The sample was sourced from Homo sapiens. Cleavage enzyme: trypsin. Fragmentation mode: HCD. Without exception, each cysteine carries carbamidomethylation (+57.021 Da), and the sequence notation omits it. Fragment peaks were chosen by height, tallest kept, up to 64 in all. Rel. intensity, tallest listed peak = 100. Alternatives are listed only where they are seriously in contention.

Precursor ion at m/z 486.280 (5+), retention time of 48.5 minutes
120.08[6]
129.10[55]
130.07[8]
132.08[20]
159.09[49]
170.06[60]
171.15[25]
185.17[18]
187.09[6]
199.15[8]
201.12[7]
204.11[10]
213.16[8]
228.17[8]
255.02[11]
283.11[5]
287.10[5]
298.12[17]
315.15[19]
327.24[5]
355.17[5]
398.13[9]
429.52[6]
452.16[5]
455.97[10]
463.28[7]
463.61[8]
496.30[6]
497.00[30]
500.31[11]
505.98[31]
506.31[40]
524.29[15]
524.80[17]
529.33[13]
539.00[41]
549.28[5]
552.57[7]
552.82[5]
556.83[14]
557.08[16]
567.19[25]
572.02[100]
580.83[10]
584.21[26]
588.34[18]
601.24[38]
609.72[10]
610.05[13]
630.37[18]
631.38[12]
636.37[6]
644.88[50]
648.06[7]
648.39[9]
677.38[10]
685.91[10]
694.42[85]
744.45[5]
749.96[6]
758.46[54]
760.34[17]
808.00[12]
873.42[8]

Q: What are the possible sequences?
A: WQGNDIVVKVLKVRDWSTRK 99%

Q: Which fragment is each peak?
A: 677.38 (y5), 524.29 (y8 2+), 588.34 (y9 2+), 644.88 (y10 2+), 694.42 (y11 2+), 463.28 (y11 3+), 758.46 (y12 2+), 505.98 (y12 3+), 808.00 (y13 2+), 539.00 (y13 3+), 572.02 (y14 3+), 609.72 (y15 3+), 648.06 (y16 3+), 315.15 (b2), 601.24 (b5), 129.10 (y1-H2O), 636.37 (y10-NH3 2+), 685.91 (y11-NH3 2+), 298.12 (b2-NH3), 584.21 (b5-NH3), 171.15 (internal VV-CO), 185.17 (internal IV-CO), 199.15 (internal VV), 213.16 (internal IV), 228.17 (internal VK), 287.10 (internal GND), 327.24 (internal VVK), 159.09 (immonium W), 463.61 (y11 3+ 13C), 506.31 (y12 3+ 13C), 524.80 (y8 2+ 13C), 610.05 (y15 3+ 13C), 648.39 (y16 3+ 13C)